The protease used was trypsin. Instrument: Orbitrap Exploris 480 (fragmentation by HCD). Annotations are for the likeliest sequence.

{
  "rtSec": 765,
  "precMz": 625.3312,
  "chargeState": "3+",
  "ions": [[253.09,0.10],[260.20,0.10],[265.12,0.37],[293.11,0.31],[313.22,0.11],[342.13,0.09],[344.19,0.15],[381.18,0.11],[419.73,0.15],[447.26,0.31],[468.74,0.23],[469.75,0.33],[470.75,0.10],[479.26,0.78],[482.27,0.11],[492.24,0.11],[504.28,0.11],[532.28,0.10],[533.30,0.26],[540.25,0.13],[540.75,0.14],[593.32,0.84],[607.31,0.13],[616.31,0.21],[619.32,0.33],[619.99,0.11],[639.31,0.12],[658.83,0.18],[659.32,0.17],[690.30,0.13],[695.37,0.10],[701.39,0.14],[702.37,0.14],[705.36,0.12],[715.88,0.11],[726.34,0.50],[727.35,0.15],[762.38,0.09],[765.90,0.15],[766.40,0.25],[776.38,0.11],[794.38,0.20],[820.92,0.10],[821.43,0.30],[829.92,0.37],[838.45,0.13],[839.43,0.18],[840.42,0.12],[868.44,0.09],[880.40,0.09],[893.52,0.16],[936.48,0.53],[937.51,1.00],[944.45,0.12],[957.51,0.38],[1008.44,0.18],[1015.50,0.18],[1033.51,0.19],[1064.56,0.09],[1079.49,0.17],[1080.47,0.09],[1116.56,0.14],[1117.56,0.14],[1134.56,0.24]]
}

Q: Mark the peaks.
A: 344.19 (b3); 381.18 (internal HDK); 468.74 (y8^2+); 469.75 (b8^2+); 492.24 (y4); 532.28 (internal PISFS); 619.32 (precursor-H2O^3+); 639.31 (y5); 658.83 (y11^2+); 695.37 (b6); 726.34 (y6); 765.90 (y13^2+); 766.40 (y13^2+ M+1); 820.92 (y14-H2O^2+); 829.92 (y14^2+); 839.43 (y7); 936.48 (y8); 1064.56 (y9)

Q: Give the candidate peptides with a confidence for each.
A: SKQTLHDKPISFSTER (high, 99%)

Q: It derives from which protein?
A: DNA gyrase subunit B (gyrB, O33367), residues 244 to 259.

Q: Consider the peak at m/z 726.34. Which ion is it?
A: The peak at m/z 726.34 is y6: the last 6 residues (SFSTER), charge 1+.

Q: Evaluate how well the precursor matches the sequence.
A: Error in ppm: +1.3 (calculated m/z 625.3304).